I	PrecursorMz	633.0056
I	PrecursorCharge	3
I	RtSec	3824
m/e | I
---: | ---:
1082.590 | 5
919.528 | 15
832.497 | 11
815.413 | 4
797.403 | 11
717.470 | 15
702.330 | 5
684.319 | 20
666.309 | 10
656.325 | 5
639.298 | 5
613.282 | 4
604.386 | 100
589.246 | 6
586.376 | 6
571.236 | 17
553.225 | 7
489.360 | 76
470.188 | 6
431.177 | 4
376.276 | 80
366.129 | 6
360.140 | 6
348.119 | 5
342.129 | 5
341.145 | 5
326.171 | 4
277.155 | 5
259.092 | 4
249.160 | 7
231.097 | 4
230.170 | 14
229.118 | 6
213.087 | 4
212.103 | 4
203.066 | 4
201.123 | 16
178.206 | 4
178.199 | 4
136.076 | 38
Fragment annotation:
  136.076 Y immonium
  201.123 int DI-CO
  203.066 int SD
  212.103 b3-H2O
  213.087 int TE-H2O
  229.118 int DI
  230.170 cleaved tag
  231.097 int TE
  249.160 int LY-CO
  259.092 int EE
  277.155 int LY
  341.145 b4-H2O
  342.129 int TEE-H2O
  348.119 int YSD-H2O
  360.140 int TEE
  366.129 int YSD
  376.276 y1
  431.177 int SDID
  470.188 b5-H2O
  489.360 y2
  571.236 b6-H2O
  586.376 y3-H2O
  589.246 b6
  604.386 y3
  684.319 b7-H2O
  702.330 b7
  717.470 y4
  797.403 b8-H2O
  815.413 b8
  832.497 y5
  919.528 y6
  1082.590 y7
Best candidate: AGTEETILYSDIDLK(+229.16) [0.99]
Matched intensity: 92% | Cleavages seen: 9 of 14 | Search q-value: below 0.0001 | Taxon: Mus musculus | Measured neutral mass: 1895.995 Da | Order taken from the database: A1-T6

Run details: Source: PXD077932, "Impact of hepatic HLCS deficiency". Material from Mus musculus was analysed. Recorded for this sample: run type: fraction series; material: liver; genotype: Hlcs floxed; time: 24 h fasted; tmt mix: eGFP-injected control and iCre-injected Hlcs liver knockout; fraction: 23. The protein sample was treated with trypsin for digestion. Recorded with HCD fragmentation (instrument: Orbitrap Fusion Lumos).